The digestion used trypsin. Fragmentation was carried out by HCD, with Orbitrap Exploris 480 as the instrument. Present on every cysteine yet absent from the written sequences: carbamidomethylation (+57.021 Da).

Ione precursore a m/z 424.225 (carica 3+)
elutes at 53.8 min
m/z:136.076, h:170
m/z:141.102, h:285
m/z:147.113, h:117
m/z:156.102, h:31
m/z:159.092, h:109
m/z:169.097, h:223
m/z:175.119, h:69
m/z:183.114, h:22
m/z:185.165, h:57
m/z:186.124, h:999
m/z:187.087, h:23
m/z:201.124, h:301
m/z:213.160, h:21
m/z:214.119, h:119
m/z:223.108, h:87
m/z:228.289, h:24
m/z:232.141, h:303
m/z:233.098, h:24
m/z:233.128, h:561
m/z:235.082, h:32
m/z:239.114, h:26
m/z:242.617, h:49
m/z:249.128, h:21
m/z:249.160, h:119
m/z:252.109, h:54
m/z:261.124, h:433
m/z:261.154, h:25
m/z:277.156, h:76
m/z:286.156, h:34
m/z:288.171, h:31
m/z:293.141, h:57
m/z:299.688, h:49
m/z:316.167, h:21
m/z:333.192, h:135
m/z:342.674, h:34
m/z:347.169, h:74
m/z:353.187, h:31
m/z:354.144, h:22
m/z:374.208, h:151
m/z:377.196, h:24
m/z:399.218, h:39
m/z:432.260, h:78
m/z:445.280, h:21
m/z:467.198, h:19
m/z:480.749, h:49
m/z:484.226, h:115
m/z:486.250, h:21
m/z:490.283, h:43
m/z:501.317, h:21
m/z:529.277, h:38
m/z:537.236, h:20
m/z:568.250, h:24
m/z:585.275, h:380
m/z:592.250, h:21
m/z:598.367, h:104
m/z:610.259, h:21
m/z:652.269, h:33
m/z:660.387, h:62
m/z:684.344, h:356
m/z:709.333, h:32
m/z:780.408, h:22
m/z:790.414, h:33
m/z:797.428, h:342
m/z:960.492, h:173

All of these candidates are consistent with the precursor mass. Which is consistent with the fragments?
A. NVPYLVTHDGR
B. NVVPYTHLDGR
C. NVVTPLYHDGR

A. A count of matched b and y ions gives 15 for A, 5 for B and 7 for C.

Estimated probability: 0.90
Ions assigned: Imm-Y 136.076, y1 175.119, int(VT-H2O) 183.114, int(LV-CO) 185.165, a2 186.124, int(VT) 201.124, int(LV) 213.160, b2 214.119, y2 232.141, int(PY-CO) 233.128, int(TH) 239.114, y4++ 242.617, int(YL-CO) 249.160, int(PY) 261.124, int(YL) 277.156, y5++ 293.141, y6++ 342.674, y3 347.169, y9+++ 353.187, int(THD) 354.144, int(PYL) 374.208, y7++ 399.218, y4-NH3 467.198, y8++ 480.749, y4 484.226, y9++ 529.277, y5-NH3 568.250, y5 585.275, y6 684.344, y7-NH3 780.408, y7 797.428, y8 960.492